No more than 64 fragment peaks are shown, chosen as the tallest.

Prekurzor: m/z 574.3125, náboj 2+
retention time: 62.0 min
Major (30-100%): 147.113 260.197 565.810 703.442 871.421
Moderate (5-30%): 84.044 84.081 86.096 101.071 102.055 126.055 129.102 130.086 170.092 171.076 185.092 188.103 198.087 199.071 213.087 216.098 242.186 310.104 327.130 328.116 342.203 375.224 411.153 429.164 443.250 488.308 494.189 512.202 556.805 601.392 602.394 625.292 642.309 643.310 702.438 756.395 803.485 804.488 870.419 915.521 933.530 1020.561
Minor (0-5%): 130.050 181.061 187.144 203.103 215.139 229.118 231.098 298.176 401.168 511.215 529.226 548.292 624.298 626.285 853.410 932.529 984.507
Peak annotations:
- imm. E-H2O, 84.044
- imm. K-NH3, 84.081
- imm. L/I, 86.096
- a1, 101.071
- imm. E, 102.055
- y1-H2O, 129.102
- y1-NH3, 130.086
- y1, 147.113
- internal TT-H2O, 185.092
- internal TL-CO, 187.144
- a2, 188.103
- b2-H2O, 198.087
- b2-NH3, 199.071
- internal TT, 203.103
- internal ET-H2O, 213.087
- internal TL, 215.139
- b2, 216.098
- internal LD, 229.118
- internal ET, 231.098
- y2-H2O, 242.186
- y2, 260.197
- b3-H2O, 327.130
- b3-NH3, 328.116
- internal LLD, 342.203
- y3, 375.224
- b4-NH3, 429.164
- internal TLLD, 443.250
- y4, 488.308
- b5-H2O, 529.226
- y5, 601.392
- b6-H2O, 642.309
- y6, 702.438
- y7, 803.485
- b8-H2O, 870.419
- y8, 932.529
Best candidate: QSETTLLDLK - very strong
Modifications: none | Elemental formula: C49H86N12O19 | Mass error: -2.4 ppm | Explained intensity: 51% | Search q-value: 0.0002 | Order not shown by the fragments: Q1-S2

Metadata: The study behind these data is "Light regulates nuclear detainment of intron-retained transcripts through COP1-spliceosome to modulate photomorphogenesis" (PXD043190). The sample was obtained from Arabidopsis thaliana. Conditions of this sample: genotype: DCS2 overexpression (YFP tag); treatment: immunoprecipitation bait DCS2 (YFP tag). Protein digestion was performed with trypsin. Peptides were fragmented with HCD and the spectra were recorded on Orbitrap Fusion.